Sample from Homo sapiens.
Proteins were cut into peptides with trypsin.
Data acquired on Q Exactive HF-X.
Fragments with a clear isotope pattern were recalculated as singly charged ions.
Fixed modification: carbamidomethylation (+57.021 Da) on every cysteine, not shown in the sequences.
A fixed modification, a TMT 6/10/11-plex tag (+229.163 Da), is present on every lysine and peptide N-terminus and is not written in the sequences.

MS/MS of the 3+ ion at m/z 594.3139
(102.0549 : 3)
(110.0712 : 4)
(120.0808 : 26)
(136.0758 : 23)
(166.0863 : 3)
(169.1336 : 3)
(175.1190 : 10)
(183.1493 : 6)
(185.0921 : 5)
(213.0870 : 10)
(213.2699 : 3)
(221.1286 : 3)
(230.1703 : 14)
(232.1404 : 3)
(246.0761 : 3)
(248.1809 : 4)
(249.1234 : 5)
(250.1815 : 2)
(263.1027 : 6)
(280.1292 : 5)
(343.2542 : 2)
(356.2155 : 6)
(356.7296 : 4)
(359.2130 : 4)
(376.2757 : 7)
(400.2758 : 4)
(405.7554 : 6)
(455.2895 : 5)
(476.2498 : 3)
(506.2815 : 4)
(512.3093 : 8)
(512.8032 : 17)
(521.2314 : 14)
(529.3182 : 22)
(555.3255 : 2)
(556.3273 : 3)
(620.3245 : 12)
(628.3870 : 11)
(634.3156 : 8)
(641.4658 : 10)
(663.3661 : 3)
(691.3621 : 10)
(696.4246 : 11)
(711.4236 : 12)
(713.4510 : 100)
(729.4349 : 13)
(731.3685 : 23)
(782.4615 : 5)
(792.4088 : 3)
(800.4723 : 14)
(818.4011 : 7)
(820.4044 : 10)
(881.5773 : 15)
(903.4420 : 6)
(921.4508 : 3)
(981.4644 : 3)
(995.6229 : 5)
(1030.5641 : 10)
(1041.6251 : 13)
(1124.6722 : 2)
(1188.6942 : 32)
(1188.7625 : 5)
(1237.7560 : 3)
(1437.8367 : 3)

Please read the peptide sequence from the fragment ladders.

Precursor: m/z 594.3139; charge: 3+; neutral mass: 1779.920 Da.

With water plus a proton (19.018) as the starting point, the y ladder from the C-terminus reads:
y1 175.1190: +156.1012 = R
y 521.2314: +346.1124 = a gap that could be C(+57.02) + W
y 634.3156: +113.0842 = L/I
y 731.3685: +97.0529 = P
y 818.4011: +87.0326 = S
y 981.4644: +163.0633 = Y
Taking the last y ion from MH+ leaves 799.46 = residues not identified by this step

From the N-terminus, the b series, with one proton (1.007) as its origin:
b2 400.2758: +399.2685 = a gap that could be A + V, or G + L/I, after taking off the terminal +229.16
b3 529.3182: +129.0424 = E
b4 628.3870: +99.0688 = V
b5 729.4349: +101.0479 = T
b6 800.4723: +71.0374 = A

Partial sequence: <399.2685>EVTAYSPL<346.1124>R. Mass does not tell L from I, so L stands for either.

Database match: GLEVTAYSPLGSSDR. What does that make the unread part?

Gap 399.2685 -> (+229.16)-GL (399.268)
Gap 346.1124 -> GSSD (346.112)
Total: 1779.921 Da calculated, 1779.920 Da from the precursor.

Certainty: very strong
Annotation: y1 = 175.1190; y5 = 521.2314; y6 = 634.3156; y7 = 731.3685; y8 = 818.4011; y9 = 981.4644; b2 = 400.2758; b3 = 529.3182; b4 = 628.3870; b5 = 729.4349; b6 = 800.4723; b5-H2O = 711.4236; b6-H2O = 782.4615; immonium E = 102.0549; immonium Y = 136.0758; whole tag = 230.1703